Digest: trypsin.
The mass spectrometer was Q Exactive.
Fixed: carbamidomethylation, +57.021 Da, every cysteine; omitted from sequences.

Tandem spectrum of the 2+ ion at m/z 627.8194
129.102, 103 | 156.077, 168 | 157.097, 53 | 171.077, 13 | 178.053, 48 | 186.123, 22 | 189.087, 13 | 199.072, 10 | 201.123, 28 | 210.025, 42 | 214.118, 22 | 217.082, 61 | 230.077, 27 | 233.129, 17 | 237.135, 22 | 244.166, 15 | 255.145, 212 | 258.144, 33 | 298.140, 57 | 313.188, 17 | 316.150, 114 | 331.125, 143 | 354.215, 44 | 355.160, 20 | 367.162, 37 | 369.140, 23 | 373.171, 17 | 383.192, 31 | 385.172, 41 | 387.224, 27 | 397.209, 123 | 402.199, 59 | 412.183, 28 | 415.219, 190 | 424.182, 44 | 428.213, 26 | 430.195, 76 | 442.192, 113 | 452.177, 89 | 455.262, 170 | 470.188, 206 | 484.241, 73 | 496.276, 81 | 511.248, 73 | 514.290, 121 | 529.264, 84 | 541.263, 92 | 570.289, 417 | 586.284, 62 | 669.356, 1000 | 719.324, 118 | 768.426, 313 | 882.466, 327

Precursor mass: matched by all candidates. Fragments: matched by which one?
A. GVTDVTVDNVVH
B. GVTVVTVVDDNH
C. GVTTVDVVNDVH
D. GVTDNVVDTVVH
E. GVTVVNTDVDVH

D
Matched b and y ions by option: 7 for A, 3 for B, 4 for C, 12 for D and 4 for E.

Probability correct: 99%
Ion assignments: 669.36 -> y6, 570.29 -> y5, 882.47 -> y8, 768.43 -> y7, 255.15 -> y2, 470.19 -> b5-NH3, 415.22 -> internal VVDT, 455.26 -> y4, 156.08 -> y1, 331.13 -> internal TDN, 316.15 -> internal VTD, 129.10 -> a2, 541.26 -> y10-NH3(2+), 430.20 -> internal VTDN, 586.28 -> b6, 217.08 -> internal TD, 298.14 -> internal VTD-H2O, 157.10 -> b2, 354.22 -> y3, 258.14 -> b3, 201.12 -> internal VT, 230.08 -> internal DN, 428.21 -> internal DNVV, 186.12 -> internal NV-CO, 214.12 -> internal NV, 237.14 -> y2-H2O, 355.16 -> b4-H2O, 313.19 -> internal NVV, 373.17 -> b4, 189.09 -> internal TD-CO, 199.07 -> internal TD-H2O